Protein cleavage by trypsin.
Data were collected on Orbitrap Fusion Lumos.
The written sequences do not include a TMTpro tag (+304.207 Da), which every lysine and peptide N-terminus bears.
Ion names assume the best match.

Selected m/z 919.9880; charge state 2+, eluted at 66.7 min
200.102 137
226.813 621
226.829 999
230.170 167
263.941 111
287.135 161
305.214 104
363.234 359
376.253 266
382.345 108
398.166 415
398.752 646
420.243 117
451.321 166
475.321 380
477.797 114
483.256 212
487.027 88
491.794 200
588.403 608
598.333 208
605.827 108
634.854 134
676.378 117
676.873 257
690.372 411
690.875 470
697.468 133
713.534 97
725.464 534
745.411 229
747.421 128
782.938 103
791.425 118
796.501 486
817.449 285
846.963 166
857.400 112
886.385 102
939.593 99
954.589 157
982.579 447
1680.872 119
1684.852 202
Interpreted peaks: 305.214: tag ion, 376.253: b1, 398.166: internal PDGQ, 475.321: b2, 588.403: b3, 690.372: b10++, 690.875: b10++ iso1, 697.468: a4, 725.464: b4, 796.501: b5, 857.400: y8, 954.589: a6, 982.579: b6
Proposed peptide: AVIHAWPDGQIAQE
Estimated confidence: 0.99
Error: -1.8 ppm
Explained intensity: 40%
Backbone bonds with an ion: 7 of 13
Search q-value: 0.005